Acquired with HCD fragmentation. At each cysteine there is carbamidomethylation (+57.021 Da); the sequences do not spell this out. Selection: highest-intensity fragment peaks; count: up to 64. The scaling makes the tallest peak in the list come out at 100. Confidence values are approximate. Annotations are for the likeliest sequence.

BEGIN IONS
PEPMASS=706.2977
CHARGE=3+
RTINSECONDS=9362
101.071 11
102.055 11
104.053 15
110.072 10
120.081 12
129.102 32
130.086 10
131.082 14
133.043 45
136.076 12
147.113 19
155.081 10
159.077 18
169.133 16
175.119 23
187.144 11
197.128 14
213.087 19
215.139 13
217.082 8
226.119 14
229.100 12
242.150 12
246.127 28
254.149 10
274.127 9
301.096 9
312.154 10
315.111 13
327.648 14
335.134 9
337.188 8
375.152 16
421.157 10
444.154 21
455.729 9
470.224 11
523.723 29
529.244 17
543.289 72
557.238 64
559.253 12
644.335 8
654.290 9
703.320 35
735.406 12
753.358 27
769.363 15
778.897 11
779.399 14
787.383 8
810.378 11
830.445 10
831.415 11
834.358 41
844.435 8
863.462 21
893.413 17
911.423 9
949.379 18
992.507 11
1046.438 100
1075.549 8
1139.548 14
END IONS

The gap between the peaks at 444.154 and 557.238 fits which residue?
The spacing of 113.084 matches leucine or isoleucine (L/I), whose residue mass is 113.084.

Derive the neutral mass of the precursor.
The expression (m/z − 1.00728) × 3 evaluates to 2115.871 Da.

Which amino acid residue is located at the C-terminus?
Arginine [R].

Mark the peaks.
175.119 = y1, 543.289 = y5, 703.320 = y6, 834.358 = y7, 949.379 = y8, 1046.438 = y9, 523.723 = y9++, 155.081 = b2, 315.111 = b3, 444.154 = b4, 557.238 = b5, 654.290 = b6, 753.358 = b7, 810.378 = b8, 911.423 = b9, 893.413 = b9-H2O, 529.244 = a5, 131.082 = internal-GT-CO, 159.077 = internal-GT, 169.133 = internal-PV-CO, 197.128 = internal-PV, 213.087 = internal-PD, 254.149 = internal-PVG, 102.055 = immonium E, 104.053 = immonium M, 133.043 = immonium C(cam)

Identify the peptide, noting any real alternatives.
PGCELPVGTCPDMCPAAER
Match confidence: 99%

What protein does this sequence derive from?
SAC3 domain-containing protein 1 (SAC3D1, A6NKF1), residues 48 to 66.

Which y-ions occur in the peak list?
y1, y5, y6, y7, y8 and y9.